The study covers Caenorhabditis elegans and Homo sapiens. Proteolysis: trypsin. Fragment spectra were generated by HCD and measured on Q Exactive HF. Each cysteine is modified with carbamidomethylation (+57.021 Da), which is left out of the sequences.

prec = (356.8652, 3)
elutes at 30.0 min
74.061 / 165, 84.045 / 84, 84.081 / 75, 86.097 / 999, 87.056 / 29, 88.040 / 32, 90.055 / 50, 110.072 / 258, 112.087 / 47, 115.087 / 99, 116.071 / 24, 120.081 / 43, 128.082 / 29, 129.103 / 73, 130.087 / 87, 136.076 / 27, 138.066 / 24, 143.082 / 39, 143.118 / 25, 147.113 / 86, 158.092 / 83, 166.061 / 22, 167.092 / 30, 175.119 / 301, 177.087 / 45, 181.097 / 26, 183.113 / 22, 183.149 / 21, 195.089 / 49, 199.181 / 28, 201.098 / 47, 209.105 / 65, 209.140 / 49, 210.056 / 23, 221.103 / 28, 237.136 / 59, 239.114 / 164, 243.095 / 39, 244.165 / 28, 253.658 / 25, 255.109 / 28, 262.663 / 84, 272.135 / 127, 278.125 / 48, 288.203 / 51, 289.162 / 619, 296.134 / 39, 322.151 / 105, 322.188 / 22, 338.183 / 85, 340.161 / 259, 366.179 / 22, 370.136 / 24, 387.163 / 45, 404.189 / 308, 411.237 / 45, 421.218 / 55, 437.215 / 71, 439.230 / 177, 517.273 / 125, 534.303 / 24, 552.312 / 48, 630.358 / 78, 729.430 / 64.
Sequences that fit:
* TTHVLIDNR: 98%
Mods: none | Elemental formula: C45H77N15O15 | Calculated monoisotopic mass: 1067.5724 Da | Precursor mass error: +1.3 ppm | Explained intensity: 73% | Backbone bonds with an ion: 6 of 8 | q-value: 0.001 | Protein: Mitochondrial import inner membrane translocase subunit Tim21 (CELE_F56B3.11, Q9TXR7) | Position in protein: 205-213 | Taxon: Caenorhabditis elegans | Measured neutral mass: 1067.574 Da | Order not shown by the fragments: T1-H3
Annotated peaks:
175.12: y1+ +R
289.16: y2+ +N
404.19: y3+ +D
517.27: y4+ +I
630.36: y5+ +L
729.43: y6+ +V
340.16: b3+ +TTH
439.23: b4+ +V
552.31: b5+ +L
158.09: y1-NH3+
272.14: y2-NH3+
387.16: y3-NH3+
322.15: b3-H2O+
421.22: b4-H2O+
534.30: b5-H2O+
74.06: a1+
411.24: a4+
209.14: internal-HV-CO
221.10: internal-TH-H2O
237.14: internal-HV
239.11: internal-TH
338.18: internal-THV
86.10: imm L/I
87.06: imm N
88.04: imm D
110.07: imm H
112.09: imm R-NH3